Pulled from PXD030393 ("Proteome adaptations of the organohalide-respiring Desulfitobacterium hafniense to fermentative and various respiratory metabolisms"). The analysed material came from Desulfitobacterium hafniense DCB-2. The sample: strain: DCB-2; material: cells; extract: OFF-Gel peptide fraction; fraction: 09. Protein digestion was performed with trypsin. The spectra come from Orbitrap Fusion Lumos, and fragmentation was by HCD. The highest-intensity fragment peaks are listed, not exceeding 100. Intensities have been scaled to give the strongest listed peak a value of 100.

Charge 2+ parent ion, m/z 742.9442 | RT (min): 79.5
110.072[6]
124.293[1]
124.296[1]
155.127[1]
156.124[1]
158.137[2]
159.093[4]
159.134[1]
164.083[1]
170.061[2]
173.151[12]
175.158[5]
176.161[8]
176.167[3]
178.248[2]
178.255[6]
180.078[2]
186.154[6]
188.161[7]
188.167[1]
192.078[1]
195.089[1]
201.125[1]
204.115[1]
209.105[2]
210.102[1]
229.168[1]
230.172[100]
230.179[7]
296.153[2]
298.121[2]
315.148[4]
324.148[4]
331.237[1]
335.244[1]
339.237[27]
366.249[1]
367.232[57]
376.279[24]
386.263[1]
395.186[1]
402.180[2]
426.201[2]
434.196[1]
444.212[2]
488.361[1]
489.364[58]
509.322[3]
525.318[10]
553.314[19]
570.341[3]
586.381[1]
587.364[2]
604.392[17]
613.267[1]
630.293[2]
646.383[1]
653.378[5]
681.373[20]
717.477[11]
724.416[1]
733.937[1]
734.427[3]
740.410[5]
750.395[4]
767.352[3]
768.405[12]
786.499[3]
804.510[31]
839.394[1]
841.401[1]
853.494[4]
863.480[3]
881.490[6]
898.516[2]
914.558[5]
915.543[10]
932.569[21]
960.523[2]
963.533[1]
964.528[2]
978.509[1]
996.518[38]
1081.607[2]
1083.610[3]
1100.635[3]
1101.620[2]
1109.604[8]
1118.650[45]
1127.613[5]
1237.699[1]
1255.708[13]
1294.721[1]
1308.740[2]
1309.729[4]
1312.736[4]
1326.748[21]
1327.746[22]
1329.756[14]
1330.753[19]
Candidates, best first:
#1 (+229.16)-HWQSLDLK(+229.16) 99%
PTMs: a TMT 6/10/11-plex tag on the N-terminus and a TMT 6/10/11-plex tag on K8; Chemical formula: C63[13C]8H111N15[15N]2O17; Theoretical neutral mass: 1483.8553 Da; Mass error: +12.5 ppm; Matched intensity: 71%; Cleavages seen: 7 of 7; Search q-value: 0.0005; From protein: pyridoxal kinase (Dhaf_2653, B8FW67); Location: 68-75; Measured neutral mass: 1483.874 Da; Residues the ladder does not order: none
Identified fragments: 110.072 [immonium H]; 159.093 [immonium W]; 201.125 [int. SL]; 230.172 [cleaved tag]; 315.148 [int. WQ]; 339.237 [a1]; 367.232 [b1]; 376.279 [y1]; 402.180 [int. WQS]; 444.212 [int. QSLD]; 489.364 [y2]; 525.318 [a2]; 553.314 [b2]; 586.381 [y3-H2O]; 587.364 [y3-NH3]; 604.392 [y3]; 653.378 [a3]; 681.373 [b3]; 717.477 [y4]; 733.937 [precursor-H2O++]; 734.427 [precursor-NH3++]; 740.410 [a4]; 750.395 [b4-H2O]; 768.405 [b4]; 786.499 [y5-H2O]; 804.510 [y5]; 853.494 [a5]; 863.480 [b5-H2O]; 881.490 [b5]; 914.558 [y6-H2O]; 915.543 [y6-NH3]; 932.569 [y6]; 978.509 [b6-H2O]; 996.518 [b6]; 1081.607 [a7]; 1100.635 [y7-H2O]; 1101.620 [y7-NH3]; 1109.604 [b7]; 1118.650 [y7]